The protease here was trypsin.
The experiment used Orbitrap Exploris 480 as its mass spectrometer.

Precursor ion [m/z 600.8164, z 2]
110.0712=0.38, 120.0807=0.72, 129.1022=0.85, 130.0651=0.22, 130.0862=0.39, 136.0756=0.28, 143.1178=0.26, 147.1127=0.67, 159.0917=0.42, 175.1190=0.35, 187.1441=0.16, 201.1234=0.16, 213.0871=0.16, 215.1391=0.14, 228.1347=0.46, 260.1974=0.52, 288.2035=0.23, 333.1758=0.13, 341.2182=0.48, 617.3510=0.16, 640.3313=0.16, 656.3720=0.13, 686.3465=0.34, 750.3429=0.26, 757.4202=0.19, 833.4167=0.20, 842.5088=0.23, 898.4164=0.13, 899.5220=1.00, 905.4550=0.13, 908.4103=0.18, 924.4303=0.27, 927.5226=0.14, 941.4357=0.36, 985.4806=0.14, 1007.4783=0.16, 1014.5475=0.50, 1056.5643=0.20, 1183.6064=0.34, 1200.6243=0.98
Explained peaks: 147.1127 y1, 260.1974 y2, 617.3510 y5, 899.5220 y8, 1014.5475 y9, 941.4357 b8, 129.1022 y1-H2O, 130.0862 y1-NH3, 333.1758 b6-H2O^2, 1200.6243 p, 159.0917 Imm-W
Best match: WDGPKVEELK
P(correct): 99%
PTMs: none
Intensity explained: 45%
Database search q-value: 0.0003
Precursor neutral mass: 1199.618 Da
Residues whose order the peaks leave open: G3-K5, V6-E8